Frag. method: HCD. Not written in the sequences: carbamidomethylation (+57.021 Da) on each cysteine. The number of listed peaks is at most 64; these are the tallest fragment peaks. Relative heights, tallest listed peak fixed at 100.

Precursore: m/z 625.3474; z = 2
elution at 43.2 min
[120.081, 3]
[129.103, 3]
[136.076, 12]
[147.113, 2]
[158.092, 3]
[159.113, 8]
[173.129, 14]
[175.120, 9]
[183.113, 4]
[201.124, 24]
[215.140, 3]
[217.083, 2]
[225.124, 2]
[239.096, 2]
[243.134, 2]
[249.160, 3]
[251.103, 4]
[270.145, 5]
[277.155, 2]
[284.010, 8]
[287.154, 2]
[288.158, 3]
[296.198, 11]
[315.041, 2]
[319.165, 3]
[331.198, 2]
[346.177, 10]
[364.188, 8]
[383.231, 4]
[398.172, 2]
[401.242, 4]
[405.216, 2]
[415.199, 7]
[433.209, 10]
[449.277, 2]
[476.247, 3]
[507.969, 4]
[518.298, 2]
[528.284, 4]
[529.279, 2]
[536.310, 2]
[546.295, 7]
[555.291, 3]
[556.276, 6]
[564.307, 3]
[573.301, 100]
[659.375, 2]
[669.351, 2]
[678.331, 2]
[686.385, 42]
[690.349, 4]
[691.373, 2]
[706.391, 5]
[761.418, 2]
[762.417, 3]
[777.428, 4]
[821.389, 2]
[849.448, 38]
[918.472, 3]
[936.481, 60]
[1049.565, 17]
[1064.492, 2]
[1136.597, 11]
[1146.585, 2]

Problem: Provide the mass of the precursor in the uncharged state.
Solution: Taking the proton mass 1.00728 off the m/z and then multiplying by 2 gives 1248.680 Da.

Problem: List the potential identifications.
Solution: LSLSYLPTAER (high, 99%)

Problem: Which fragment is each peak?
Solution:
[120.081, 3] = none
[129.103, 3] = none
[136.076, 12] = immonium Y
[147.113, 2] = none
[158.092, 3] = y1-NH3
[159.113, 8] = none
[173.129, 14] = a2
[175.120, 9] = y1
[183.113, 4] = b2-H2O
[201.124, 24] = b2
[215.140, 3] = none
[217.083, 2] = none
[225.124, 2] = none
[239.096, 2] = none
[243.134, 2] = none
[249.160, 3] = internal YL-CO
[251.103, 4] = internal SY
[270.145, 5] = internal PTA
[277.155, 2] = internal YL
[284.010, 8] = none
[287.154, 2] = y5++
[288.158, 3] = internal SLS
[296.198, 11] = b3-H2O
[315.041, 2] = none
[319.165, 3] = none
[331.198, 2] = none
[346.177, 10] = internal LSY-H2O
[364.188, 8] = internal LSY
[383.231, 4] = b4-H2O
[398.172, 2] = none
[401.242, 4] = b4
[405.216, 2] = none
[415.199, 7] = none
[433.209, 10] = none
[449.277, 2] = none
[476.247, 3] = y4
[507.969, 4] = none
[518.298, 2] = none
[528.284, 4] = none
[529.279, 2] = none
[536.310, 2] = a5
[546.295, 7] = b5-H2O
[555.291, 3] = y5-H2O
[556.276, 6] = y5-NH3
[564.307, 3] = b5
[573.301, 100] = y5
[659.375, 2] = b6-H2O
[669.351, 2] = none
[678.331, 2] = none
[686.385, 42] = y6
[690.349, 4] = none
[691.373, 2] = none
[706.391, 5] = none
[761.418, 2] = none
[762.417, 3] = none
[777.428, 4] = none
[821.389, 2] = none
[849.448, 38] = y7
[918.472, 3] = y8-H2O
[936.481, 60] = y8
[1049.565, 17] = y9
[1064.492, 2] = none
[1136.597, 11] = y10
[1146.585, 2] = none